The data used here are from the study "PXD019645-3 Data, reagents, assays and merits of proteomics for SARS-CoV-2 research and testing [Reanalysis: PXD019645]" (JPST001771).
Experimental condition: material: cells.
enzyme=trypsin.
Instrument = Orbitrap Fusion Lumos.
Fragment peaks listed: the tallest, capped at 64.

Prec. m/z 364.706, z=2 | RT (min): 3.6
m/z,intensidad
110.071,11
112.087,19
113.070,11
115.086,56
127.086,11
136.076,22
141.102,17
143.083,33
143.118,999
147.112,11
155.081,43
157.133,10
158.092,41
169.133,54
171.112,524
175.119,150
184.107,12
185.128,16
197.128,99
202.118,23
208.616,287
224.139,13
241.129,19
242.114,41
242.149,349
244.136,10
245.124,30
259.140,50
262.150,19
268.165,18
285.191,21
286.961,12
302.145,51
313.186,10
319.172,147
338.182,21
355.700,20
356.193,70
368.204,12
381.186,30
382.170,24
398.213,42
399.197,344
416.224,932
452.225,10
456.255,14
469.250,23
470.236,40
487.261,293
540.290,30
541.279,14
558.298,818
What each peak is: 175.119 is y1 +R | 262.150 is y2 +S | 319.172 is y3 +G | 416.224 is y4 +P | 208.616 is y4²⁺ | 487.261 is y5 +A | 244.136 is y5²⁺ | 558.298 is y6 +A | 171.112 is b2 +GL | 242.149 is b3 +A | 313.186 is b4 +A | 158.092 is y1-NH3 | 245.124 is y2-NH3 | 302.145 is y3-NH3 | 398.213 is y4-H2O | 399.197 is y4-NH3 | 469.250 is y5-H2O | 470.236 is y5-NH3 | 540.290 is y6-H2O | 224.139 is b3-H2O | 143.118 is a2 | 285.191 is a4 | 355.700 is p-H2O²⁺ | 356.193 is p-NH3²⁺ | 115.086 is AA-CO internal | 127.086 is PG-CO internal | 143.083 is AA internal | 155.081 is PG internal | 157.133 is LA-CO internal | 185.128 is LA internal | 242.114 is PGS internal | 112.087 is immonium R-NH3
Proposed sequence: GLAAPGSR
Match confidence: confident
Other candidates: none close
Modifications: none
Theoretical neutral mass: 727.3977 Da
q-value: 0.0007
Order not shown by the fragments: G1-L2